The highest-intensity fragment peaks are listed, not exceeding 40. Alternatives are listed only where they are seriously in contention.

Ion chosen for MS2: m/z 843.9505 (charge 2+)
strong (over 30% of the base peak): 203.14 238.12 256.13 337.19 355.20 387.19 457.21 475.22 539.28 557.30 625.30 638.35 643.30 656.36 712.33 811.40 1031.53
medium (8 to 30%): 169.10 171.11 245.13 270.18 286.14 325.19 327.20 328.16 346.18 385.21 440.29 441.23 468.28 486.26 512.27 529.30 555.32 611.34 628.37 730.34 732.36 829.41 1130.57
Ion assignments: y2 at 203.14; y10 at 1031.53; b2 at 171.11; b4 at 387.19; b7 at 656.36; b11 at 1130.57; b6-18 at 539.28; b7-18 at 638.35; a7 at 628.37; int(PAS-18) at 238.12; int(PAS) at 256.13; int(LGV) at 270.18; int(DLG) at 286.14; int(PFT-18) at 328.16; int(PFT) at 346.18; int(PASV) at 355.20; int(DLGV) at 385.21; int(PASVL) at 468.28; int(PFTE) at 475.22; int(PFTEPA) at 643.30
Match: VATDLGVPFTEPASVLA
ID confidence: good, 90%
Modified residues: none
Elemental formula: C77H123N17O25
Explained intensity: 58%
Bonds covered: 5 of 16
Protein match: Alanine dehydrogenase (ald, P9WQB1)
Species: Mycobacterium tuberculosis
Order taken from the database: V1-A2, T3-D4, L5-V7, P8-E11, P12-V15, L16-A17

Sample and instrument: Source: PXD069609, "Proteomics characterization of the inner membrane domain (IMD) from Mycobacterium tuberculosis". Sampled organism(s): Mycobacterium tuberculosis TBR27. Sample details: material: inner membrane domain fraction; medium: Middlebrook 7H9 with OADC. Proteolysis: trypsin. Acquisition was done on Q Exactive.